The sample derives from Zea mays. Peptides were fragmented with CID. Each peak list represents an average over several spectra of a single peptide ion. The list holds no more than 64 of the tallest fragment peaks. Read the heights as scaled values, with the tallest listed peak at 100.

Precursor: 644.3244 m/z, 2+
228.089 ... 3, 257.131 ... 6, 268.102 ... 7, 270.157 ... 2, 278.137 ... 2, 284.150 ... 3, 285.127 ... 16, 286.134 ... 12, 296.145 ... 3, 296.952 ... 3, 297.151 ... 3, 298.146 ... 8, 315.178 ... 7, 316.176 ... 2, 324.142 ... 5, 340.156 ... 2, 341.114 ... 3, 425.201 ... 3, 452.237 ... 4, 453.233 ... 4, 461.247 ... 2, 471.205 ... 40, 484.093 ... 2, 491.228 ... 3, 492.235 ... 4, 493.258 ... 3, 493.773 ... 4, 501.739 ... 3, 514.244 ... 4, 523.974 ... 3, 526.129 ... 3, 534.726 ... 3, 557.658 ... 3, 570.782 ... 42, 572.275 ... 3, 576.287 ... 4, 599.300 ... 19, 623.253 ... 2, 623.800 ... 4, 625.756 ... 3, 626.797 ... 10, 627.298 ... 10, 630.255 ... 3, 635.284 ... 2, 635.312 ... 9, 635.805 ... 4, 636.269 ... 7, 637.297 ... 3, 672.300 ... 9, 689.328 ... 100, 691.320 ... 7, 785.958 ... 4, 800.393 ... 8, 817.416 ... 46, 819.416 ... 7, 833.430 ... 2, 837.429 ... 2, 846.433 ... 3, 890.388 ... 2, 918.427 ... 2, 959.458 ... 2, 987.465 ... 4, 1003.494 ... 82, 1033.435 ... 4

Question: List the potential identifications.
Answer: FHWKPTC(cam)GVR
How sure: 99%

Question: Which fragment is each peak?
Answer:
257.131,a2
285.127,b2
296.145,internal-HW-CO
315.178,internal-WK
316.176,internal-WK isotope
324.142,internal-HW
340.156,b5-NH3++
452.237,internal-HWK
471.205,b3
491.228,y4
493.258,y8-H2O++
570.782,y9++
599.300,b4
635.312,precursor-H2O++
635.805,precursor-NH3++
672.300,y6-NH3
689.328,y6
800.393,y7-NH3
817.416,y7
1003.494,y8

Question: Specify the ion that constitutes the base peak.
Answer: m/z 689.328, ion y6, the last 6 residues (PTCGVR), charge 1+.